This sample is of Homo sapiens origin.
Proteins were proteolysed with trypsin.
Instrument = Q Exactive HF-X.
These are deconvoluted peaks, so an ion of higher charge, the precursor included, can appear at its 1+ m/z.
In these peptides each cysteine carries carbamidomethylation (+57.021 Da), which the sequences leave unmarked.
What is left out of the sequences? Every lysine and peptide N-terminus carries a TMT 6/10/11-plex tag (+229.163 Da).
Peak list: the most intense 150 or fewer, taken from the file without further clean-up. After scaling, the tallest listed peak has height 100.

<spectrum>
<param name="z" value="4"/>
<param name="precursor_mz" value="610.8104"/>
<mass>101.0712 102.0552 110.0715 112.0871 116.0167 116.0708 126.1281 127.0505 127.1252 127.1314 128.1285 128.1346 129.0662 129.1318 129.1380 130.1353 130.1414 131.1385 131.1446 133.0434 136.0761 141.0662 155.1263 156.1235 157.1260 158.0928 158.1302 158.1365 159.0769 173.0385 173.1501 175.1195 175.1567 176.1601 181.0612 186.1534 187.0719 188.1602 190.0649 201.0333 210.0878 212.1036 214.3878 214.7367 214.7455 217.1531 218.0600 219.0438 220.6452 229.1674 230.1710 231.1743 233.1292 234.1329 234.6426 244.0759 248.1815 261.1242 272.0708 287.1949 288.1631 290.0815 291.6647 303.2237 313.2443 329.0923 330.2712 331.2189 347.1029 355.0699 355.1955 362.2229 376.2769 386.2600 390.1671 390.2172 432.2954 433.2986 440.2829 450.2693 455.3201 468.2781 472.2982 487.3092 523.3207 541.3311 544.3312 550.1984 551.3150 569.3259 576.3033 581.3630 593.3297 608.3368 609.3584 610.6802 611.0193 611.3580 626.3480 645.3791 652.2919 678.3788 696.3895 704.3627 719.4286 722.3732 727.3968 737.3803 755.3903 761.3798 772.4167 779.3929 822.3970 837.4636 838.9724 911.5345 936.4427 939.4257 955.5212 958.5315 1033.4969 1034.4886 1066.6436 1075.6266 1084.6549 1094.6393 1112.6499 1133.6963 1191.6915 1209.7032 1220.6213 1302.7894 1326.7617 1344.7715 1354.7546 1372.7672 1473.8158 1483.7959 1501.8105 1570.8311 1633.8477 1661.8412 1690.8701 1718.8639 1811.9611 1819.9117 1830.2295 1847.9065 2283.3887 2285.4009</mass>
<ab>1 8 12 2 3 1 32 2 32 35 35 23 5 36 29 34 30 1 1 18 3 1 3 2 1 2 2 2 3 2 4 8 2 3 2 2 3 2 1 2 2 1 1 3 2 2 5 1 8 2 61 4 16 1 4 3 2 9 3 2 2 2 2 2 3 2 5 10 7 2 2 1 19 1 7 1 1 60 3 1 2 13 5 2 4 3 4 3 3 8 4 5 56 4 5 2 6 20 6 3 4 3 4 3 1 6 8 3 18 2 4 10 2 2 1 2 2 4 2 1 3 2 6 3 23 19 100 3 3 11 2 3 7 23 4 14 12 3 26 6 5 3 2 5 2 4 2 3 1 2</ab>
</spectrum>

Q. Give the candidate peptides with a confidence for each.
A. THTGEKPYECGECGK
Conf.: high, 99%

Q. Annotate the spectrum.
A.
376.2769 y1
433.2986 y2
217.1531 y2^2
593.3297 y3
722.3732 y4
779.3929 y5
939.4257 y6
331.2189 b1
468.2781 b2
234.6426 b2^2
569.3259 b3
626.3480 b4
755.3903 b5
1112.6499 b6
1209.7032 b7
1372.7672 b8
1501.8105 b9
1661.8412 b10
1718.8639 b11
1847.9065 b12
576.3033 y3-NH3
704.3627 y4-H2O
761.3798 y5-H2O
450.2693 b2-H2O
551.3150 b3-H2O
608.3368 b4-H2O
737.3803 b5-H2O
1094.6393 b6-H2O
1191.6915 b7-H2O
1354.7546 b8-H2O
678.3788 b8-NH3^2
1483.7959 b9-H2O
303.2237 a1
440.2829 a2
541.3311 a3
727.3968 a5
1084.6549 a6
1344.7715 a8
1473.8158 a9
1633.8477 a10
1690.8701 a11
1819.9117 a12
1220.6213 precursor^2
141.0662 internal TG-H2O
159.0769 internal TG
187.0719 internal GE
190.0649 internal CG-CO
218.0600 internal CG
233.1292 internal PY-CO
261.1242 internal PY
272.0708 internal EC-H2O
290.0815 internal EC
329.0923 internal ECG-H2O
347.1029 internal ECG
390.1671 internal PYE
455.3201 internal KP
487.3092 internal EK
544.3312 internal GEK
550.1984 internal PYEC
645.3791 internal TGEK
102.0552 imm. E
110.0715 imm. H
133.0434 imm. C(cam)
136.0761 imm. Y
230.1710 whole tag
126.1281 reporter ion
127.1252 reporter ion
127.1314 reporter ion
128.1285 reporter ion
128.1346 reporter ion
129.1318 reporter ion
129.1380 reporter ion
130.1353 reporter ion
130.1414 reporter ion
131.1385 reporter ion
131.1446 reporter ion
231.1743 whole tag M+1
234.1329 internal PY-CO M+1

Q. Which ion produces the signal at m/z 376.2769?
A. m/z 376.2769 is due to y1, that is, the last residue (K), charge 1+.